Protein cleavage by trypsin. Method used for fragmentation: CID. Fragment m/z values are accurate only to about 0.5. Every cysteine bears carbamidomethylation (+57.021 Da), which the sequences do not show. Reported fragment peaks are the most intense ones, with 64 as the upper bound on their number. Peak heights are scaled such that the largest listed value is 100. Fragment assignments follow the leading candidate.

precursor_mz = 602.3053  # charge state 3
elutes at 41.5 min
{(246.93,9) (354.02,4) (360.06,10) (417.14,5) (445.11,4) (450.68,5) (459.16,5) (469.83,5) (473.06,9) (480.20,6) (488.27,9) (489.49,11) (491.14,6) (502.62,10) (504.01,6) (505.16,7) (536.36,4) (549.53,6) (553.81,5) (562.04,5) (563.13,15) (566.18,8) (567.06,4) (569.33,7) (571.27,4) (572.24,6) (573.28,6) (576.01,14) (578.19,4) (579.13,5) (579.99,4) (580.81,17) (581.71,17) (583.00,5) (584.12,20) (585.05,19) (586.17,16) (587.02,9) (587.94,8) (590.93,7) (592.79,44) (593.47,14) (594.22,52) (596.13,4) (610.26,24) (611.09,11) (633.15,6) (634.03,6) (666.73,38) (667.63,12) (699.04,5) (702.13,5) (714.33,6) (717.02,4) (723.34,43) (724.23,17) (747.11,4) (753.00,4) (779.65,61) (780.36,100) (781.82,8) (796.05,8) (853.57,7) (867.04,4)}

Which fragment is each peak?
y3 at 417.14, y4 at 504.01, y5 at 633.15, y6 at 796.05, y8++ at 502.62, y10++ at 581.71, y11++ at 610.26, y12++ at 666.73, y13++ at 723.34, y14++ at 780.36, b2 at 246.93, b3 at 360.06, b4 at 473.06, b10++ at 505.16

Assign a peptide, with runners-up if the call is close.
VM[Oxidation]LLLGASHAYESQNR
Match confidence: high, 99%